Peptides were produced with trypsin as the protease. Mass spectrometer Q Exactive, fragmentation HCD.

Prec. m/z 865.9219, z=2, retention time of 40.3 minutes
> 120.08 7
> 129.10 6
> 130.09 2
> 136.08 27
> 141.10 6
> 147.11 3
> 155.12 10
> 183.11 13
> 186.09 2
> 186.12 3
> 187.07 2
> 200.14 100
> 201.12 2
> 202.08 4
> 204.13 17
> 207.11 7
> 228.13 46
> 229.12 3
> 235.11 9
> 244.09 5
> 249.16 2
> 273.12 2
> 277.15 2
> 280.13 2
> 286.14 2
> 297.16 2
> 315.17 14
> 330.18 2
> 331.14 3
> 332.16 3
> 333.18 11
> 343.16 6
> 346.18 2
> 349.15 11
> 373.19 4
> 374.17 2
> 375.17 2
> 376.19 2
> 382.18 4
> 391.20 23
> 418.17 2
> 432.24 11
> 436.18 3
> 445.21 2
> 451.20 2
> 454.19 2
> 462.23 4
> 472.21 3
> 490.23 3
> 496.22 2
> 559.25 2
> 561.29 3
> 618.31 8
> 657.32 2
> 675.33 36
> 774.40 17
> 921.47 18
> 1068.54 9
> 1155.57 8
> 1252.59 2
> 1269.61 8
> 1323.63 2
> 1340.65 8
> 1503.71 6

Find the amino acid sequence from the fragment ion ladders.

Precursor at m/z 865.9219 and 2+, hence neutral mass 1729.829 Da.

y ladder from the C-terminus, baseline water + proton = 19.018:
y1 147.11: +128.09 = K
y2 204.13: +57.02 = G
y3 333.18: +129.05 = E
y4 432.24: +99.06 = V
y5 561.29: +129.05 = E
y6 618.31: +57.02 = G
y7 675.33: +57.02 = G
y8 774.40: +99.07 = V
y9 921.47: +147.07 = F
y10 1068.54: +147.07 = F
y11 1155.57: +87.03 = S
y12 1269.61: +114.04 = N
y13 1340.65: +71.04 = A
y14 1503.71: +163.06 = Y
From: last y ion; to: whole peptide (MH+); difference: 227.13 = possibly A + R, or L/I + N, or Q + V (order not shown)

The b series goes from the N-terminus, and its starting value is a proton (1.007):
b2 228.13: +227.12 = possibly A + R, or L/I + N, or Q + V (order not shown)
b3 391.20: +163.07 = Y
b4 462.23: +71.03 = A

Reading, N- to C-terminus: <gap 227.12>YANSFFVGGEVEGK (unresolved stretches are given as masses).

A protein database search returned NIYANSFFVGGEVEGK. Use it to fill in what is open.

Gap 227.12 -> NI (227.127)
Total: 1729.831 Da calculated, 1729.829 Da from the precursor.

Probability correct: 0.99
Assignments: 147.11 (y1+) | 204.13 (y2+) | 333.18 (y3+) | 432.24 (y4+) | 561.29 (y5+) | 618.31 (y6+) | 675.33 (y7+) | 774.40 (y8+) | 921.47 (y9+) | 1068.54 (y10+) | 1155.57 (y11+) | 1269.61 (y12+) | 1340.65 (y13+) | 1503.71 (y14+) | 228.13 (b2+) | 391.20 (b3+) | 462.23 (b4+) | 129.10 (y1-H2O+) | 130.09 (y1-NH3+) | 186.12 (y2-H2O+) | 315.17 (y3-H2O+) | 657.32 (y7-H2O+) | 1252.59 (y12-NH3+) | 1323.63 (y13-NH3+) | 373.19 (b3-H2O+) | 374.17 (b3-NH3+) | 445.21 (b4-NH3+) | 559.25 (b5-NH3+) | 200.14 (a2+) | 186.09 (internal AN) | 187.07 (internal GE) | 201.12 (internal EV-CO) | 202.08 (internal NS) | 207.11 (internal YA-CO) | 229.12 (internal EV) | 235.11 (internal YA) | 244.09 (internal GGE) | 249.16 (internal IY-CO) | 273.12 (internal ANS) | 277.15 (internal IY) | 286.14 (internal GEV) | 343.16 (internal VGGE) | 349.15 (internal YAN) | 382.18 (internal SFF) | 436.18 (internal YANS) | 496.22 (internal NSFF) | 120.08 (Imm-F) | 136.08 (Imm-Y)